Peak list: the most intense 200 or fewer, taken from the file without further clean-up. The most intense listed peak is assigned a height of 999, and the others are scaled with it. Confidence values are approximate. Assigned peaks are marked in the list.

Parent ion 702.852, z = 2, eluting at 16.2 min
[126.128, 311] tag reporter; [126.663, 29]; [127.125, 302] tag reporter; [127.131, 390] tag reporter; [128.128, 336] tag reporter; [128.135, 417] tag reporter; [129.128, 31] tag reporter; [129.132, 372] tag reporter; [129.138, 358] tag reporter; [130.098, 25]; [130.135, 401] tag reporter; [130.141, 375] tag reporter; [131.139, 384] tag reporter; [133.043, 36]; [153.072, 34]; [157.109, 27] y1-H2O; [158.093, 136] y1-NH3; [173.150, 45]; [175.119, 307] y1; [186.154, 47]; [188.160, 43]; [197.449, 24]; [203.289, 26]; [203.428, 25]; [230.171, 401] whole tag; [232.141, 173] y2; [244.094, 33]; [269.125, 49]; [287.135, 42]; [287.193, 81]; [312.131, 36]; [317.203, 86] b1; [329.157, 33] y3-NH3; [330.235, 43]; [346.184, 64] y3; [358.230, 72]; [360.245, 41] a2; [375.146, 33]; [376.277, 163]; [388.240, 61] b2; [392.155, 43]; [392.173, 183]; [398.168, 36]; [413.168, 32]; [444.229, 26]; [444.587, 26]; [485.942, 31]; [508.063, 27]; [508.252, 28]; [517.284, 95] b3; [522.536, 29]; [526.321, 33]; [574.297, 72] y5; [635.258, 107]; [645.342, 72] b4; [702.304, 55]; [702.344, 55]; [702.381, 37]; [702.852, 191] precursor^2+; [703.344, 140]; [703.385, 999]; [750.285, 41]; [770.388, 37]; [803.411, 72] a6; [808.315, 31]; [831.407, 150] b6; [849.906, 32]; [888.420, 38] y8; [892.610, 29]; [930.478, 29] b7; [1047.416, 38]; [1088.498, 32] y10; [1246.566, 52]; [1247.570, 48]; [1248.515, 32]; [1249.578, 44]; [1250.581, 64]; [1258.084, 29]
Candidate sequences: {"(+229.16)-SAEQGEVENGR": 0.99}
PTMs: a TMT 6/10/11-plex tag on the N-terminus
Formula: C53[13C]4H94N17[15N]O23
Matched intensity: 64%
From protein: Trafficking protein particle complex subunit 6B (Trappc6b, Q9D289)
Residues: 21-31
Taxon: Mus musculus
Measured neutral mass: 1403.689 Da
Probably mixed in: (+229.16)-GAPAEDQDC(+57.02)GR, charge 2, m/z 702.82; its peaks: b2 (358.230); y3 (392.173); b4 (526.321); y5 (635.258); y6 (750.285); b6 (770.388); y9 (1047.416)

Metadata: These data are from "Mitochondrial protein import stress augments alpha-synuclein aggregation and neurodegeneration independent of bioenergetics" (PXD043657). The sample was taken from Mus musculus. The sample was digested using trypsin. These spectra were measured on Orbitrap Fusion Lumos.